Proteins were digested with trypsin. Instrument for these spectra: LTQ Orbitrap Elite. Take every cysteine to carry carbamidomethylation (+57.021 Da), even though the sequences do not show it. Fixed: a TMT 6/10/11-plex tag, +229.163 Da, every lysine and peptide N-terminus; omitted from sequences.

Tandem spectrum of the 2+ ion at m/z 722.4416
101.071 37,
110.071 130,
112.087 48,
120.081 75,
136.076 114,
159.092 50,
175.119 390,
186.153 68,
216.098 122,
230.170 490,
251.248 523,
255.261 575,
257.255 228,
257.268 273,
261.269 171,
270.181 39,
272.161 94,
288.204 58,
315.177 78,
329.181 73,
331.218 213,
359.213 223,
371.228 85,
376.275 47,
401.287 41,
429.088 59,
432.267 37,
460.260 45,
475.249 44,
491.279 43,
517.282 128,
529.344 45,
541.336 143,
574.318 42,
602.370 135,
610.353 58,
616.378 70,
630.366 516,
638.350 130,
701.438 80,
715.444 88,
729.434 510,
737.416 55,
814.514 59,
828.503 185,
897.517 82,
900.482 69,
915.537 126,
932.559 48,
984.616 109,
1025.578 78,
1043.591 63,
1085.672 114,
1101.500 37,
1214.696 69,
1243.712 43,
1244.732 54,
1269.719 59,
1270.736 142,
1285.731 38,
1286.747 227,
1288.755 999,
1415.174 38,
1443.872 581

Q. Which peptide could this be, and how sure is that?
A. ETGLVVSQLLR
Match confidence: 0.99

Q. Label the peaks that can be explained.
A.
  175.119 y1
  288.204 y2
  401.287 y3
  529.344 y4
  616.378 y5
  715.444 y6
  814.514 y7
  984.616 y9
  1085.672 y10
  359.213 b1
  460.260 b2
  517.282 b3
  630.366 b4
  729.434 b5
  828.503 b6
  915.537 b7
  1043.591 b8
  897.517 b7-18
  1025.578 b8-18
  331.218 a1
  432.267 a2
  602.370 a4
  701.438 a5
  1443.872 precursor
  270.181 int GLV
  272.161 int TGL
  329.181 int SQL
  371.228 int TGLV
  101.071 Q immonium
  112.087 R-17 immonium
  230.170 tag ion

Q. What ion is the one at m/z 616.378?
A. The ion y5 accounts for m/z 616.378: the last 5 residues (SQLLR), charge 1+.

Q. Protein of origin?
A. Fatty acid synthase (A0A3Q2DYF7), residues 534 to 544; number of other genes with the same peptide: 1.

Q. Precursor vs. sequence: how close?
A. A theoretical m/z of 722.4403 puts the error at +1.9 ppm.